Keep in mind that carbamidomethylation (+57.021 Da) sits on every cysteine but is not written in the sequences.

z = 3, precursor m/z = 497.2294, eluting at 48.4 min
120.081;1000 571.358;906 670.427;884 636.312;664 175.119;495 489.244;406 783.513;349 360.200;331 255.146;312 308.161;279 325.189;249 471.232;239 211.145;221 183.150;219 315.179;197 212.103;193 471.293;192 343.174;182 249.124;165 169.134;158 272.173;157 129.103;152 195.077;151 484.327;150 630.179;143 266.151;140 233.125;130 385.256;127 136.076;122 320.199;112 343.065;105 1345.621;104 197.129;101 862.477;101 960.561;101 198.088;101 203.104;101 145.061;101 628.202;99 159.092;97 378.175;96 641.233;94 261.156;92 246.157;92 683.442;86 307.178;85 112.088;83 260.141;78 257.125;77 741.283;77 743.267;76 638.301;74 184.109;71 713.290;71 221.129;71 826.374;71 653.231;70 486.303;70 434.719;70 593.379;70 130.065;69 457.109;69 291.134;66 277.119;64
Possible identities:
  GSATCELIFENAR, carrying a sodium ion in place of a proton (+21.982 Da) at an undetermined site	highly likely
Protein: Cyclohex-1-ene-1-carbonyl-CoA dehydrogenase (bcd, A0A0B7GY05)
Neutral mass: 1488.666 Da
Fragment ions: 175.119 y1; 246.157 y2; 360.200 y3; 489.244 y4; 636.312 y5; 862.477 y7; 1345.621 y11; 145.061 b2; 628.202 b6; 741.283 b7; 343.174 y3-NH3; 471.232 y4-H2O; 198.088 b3-H2O; 713.290 a7; 112.088 R-NH3 immonium; 120.081 F immonium

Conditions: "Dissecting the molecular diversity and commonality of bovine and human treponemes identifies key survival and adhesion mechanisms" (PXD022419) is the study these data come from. Sample details: material: cell pellet. Protease: trypsin. The peptides were measured on Q Exactive.